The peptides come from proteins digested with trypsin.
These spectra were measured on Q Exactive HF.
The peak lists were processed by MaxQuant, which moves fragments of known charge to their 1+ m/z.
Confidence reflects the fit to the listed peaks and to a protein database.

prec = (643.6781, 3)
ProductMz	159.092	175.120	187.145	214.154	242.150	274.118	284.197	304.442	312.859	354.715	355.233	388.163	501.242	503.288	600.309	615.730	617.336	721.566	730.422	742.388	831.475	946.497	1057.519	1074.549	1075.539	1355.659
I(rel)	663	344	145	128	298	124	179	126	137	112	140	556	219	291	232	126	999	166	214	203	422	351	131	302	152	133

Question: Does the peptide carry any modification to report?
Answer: No, none to report.

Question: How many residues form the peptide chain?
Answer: 16 residues in total.

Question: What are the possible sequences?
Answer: {"NSWIQIIQDTINTLNR": "very high"}

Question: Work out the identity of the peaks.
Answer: 175.120 y1; 503.288 y4; 617.336 y5; 730.422 y6; 831.475 y7; 946.497 y8; 1074.549 y9; 388.163 b3; 501.242 b4; 742.388 b6; 600.309 y5-NH3; 1057.519 y9-NH3; 214.154 internal IQ-CO; 242.150 internal IQ; 274.118 internal SW; 355.233 internal IQI; 159.092 imm W

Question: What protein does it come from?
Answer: A-kinase anchor protein 13 (AKAP13, Q12802), residues 2322 to 2337.

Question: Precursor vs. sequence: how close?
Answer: Calc. m/z 643.6778, error +0.5 ppm.

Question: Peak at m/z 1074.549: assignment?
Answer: The ion y9 gives the peak at m/z 1074.549; it corresponds to the last 9 residues (QDTINTLNR), charge 1+.

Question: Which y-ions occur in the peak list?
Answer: y1, y4, y5, y6, y7, y8 and y9.